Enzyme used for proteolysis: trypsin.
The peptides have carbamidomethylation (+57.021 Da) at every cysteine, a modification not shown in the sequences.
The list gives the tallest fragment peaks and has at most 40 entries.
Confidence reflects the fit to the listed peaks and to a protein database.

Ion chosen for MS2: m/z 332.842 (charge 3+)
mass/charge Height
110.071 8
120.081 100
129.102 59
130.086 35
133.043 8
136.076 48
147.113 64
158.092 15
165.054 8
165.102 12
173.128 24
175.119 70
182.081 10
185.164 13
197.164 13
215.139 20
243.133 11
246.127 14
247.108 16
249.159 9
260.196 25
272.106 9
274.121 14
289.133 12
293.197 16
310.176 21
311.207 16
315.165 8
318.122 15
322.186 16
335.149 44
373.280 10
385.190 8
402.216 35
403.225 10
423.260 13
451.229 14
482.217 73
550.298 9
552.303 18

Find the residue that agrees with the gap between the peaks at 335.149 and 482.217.
That is a gap of 147.068, so it matches phenylalanine (F) (residue mass 147.068).

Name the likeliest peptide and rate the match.
KCIIFCR
Certainty: 99%
Other candidates: nothing close

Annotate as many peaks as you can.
{"120.081": "Imm-F", "482.217": "y_3", "175.119": "y_1", "335.149": "y_2", "402.216": "b_3", "318.122": "y_2-NH3", "158.092": "y_1-NH3", "246.127": "int(CI-CO)", "274.121": "int(CI)", "289.133": "b_2", "272.106": "b_2-NH3", "385.190": "b_3-NH3", "133.043": "Imm-C(cam)"}

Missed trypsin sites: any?
Uncut after K1; total 1.

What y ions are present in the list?
y1, y2 and y3.